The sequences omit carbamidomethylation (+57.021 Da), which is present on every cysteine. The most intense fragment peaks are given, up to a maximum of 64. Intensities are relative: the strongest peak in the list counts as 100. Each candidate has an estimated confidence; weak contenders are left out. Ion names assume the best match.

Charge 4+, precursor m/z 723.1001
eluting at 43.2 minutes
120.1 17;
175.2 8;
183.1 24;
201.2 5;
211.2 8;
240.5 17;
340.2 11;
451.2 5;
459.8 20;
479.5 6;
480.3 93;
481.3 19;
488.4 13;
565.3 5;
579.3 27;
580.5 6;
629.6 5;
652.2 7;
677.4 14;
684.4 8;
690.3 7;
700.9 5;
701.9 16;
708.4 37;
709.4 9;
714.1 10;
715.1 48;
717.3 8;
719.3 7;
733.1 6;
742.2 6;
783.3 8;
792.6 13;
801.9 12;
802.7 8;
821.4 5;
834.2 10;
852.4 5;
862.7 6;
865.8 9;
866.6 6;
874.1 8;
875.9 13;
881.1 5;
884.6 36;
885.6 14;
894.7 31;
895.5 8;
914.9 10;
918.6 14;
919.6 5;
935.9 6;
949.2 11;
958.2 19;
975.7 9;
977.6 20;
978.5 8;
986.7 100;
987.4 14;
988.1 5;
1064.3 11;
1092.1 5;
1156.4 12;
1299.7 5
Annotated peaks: [(175.2, "y1"), (480.3, "y4"), (579.3, "y5"), (708.4, "y6"), (821.4, "y7"), (918.6, "y8"), (459.8, "y8++"), (975.7, "y9"), (488.4, "y9++"), (451.2, "b4"), (565.3, "b5"), (733.1, "b13++"), (834.2, "b15++"), (884.6, "b16++"), (958.2, "b17++"), (986.7, "b18++"), (1156.4, "b21++"), (949.2, "b17-H2O++"), (875.9, "b16-NH3++ or b16-H2O++"), (977.6, "b18-H2O++ or b9"), (120.1, "F immonium"), (481.3, "y4 isotope"), (709.4, "y6 isotope"), (919.6, "y8 isotope")]
Best match: SPHENPSVETRTESDTFGPIEVPAHR [99%]
Modified residues: none; Chemical formula: C123H189N37O44; Calculated monoisotopic mass: 2888.3689 Da; Matched intensity: 55%; Organism: Methylorubrum extorquens

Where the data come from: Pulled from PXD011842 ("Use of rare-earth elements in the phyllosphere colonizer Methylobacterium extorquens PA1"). Derived from Methylorubrum extorquens PA1. Recorded for this sample: strain: PA1; material: bacterial cells; setting: in planta (Arabidopsis thaliana phyllosphere). The proteins underwent trypsin digestion. MS instrument: Orbitrap Fusion | fragmentation: HCD. Low-resolution MS/MS; allow 0.5 m/z on fragment masses.